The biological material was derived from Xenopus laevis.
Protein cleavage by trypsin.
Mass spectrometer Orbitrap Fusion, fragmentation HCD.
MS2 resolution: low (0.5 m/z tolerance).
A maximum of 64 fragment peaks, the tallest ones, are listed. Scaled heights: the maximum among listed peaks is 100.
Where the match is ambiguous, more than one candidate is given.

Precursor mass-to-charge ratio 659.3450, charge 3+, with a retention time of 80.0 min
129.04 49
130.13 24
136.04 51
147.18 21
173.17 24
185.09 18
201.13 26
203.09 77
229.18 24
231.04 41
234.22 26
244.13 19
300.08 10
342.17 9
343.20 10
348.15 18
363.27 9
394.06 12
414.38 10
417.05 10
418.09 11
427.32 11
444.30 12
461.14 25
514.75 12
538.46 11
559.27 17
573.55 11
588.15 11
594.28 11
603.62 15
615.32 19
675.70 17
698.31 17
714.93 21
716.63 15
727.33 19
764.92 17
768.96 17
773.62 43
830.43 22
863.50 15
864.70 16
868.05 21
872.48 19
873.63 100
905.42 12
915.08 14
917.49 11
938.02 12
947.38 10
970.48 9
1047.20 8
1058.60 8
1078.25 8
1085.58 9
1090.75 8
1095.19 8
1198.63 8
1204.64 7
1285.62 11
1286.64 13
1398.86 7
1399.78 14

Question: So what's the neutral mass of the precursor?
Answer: 1975.013 Da, from (m/z − 1.00728) × 3.

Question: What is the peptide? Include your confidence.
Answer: TESIDLLTRELEDINSK, probability 99%

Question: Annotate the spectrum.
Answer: 147.18 y1+ | 234.22 y2+ | 348.15 y3+ | 461.14 y4+ | 947.38 y8+ | 1204.64 y10+ | 773.62 y13++ | 830.43 y14++ | 873.63 y15++ | 938.02 y16++ | 231.04 b2+ | 129.04 y1-H2O+ | 444.30 y4-NH3+ | 559.27 y5-NH3+ | 864.70 y15-H2O++ | 300.08 b3-H2O+ | 203.09 a2+

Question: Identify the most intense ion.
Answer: That's y15++ at m/z 873.63, in other words the last 15 residues (SIDLLTRELEDINSK), charge 2+.

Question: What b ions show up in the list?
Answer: b2.